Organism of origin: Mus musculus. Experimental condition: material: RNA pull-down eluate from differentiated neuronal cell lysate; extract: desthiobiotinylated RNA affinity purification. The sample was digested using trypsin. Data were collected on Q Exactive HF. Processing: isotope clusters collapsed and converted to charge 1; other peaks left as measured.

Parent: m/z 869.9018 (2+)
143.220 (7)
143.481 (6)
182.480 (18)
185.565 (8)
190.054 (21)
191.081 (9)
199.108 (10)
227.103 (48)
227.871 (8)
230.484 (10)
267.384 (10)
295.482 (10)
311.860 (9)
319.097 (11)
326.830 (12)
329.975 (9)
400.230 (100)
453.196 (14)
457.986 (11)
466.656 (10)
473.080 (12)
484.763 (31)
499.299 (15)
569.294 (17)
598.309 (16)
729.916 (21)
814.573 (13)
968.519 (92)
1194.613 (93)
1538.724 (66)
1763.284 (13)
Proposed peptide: [+42.0106]-M[+15.9949]EPEPEPGSVEVPAGR
Chance of being right: 90%
Mods: acetylation on the N-terminus and oxidation on M1 | Calculated mass: 1737.7880 Da | Share of listed intensity explained: 62% | Bond coverage: 6 of 15 | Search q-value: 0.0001 | From protein: tRNA-splicing endonuclease subunit Sen54 (Tsen54, Q8C2A2) | Position in protein: 1-16 | Organism: Mus musculus | Residues whose order the peaks leave open: P3-E4, P5-E6, P7-E11, P13-R16
Peak identities:
b1: 190.054
int. EP-CO: 199.108
int. EP: 227.103
b2: 319.097
y4: 400.230
int. EPEP: 453.196
y10++: 484.763
y5: 499.299
int. PGSVEV: 569.294
y10: 968.519
y12: 1194.613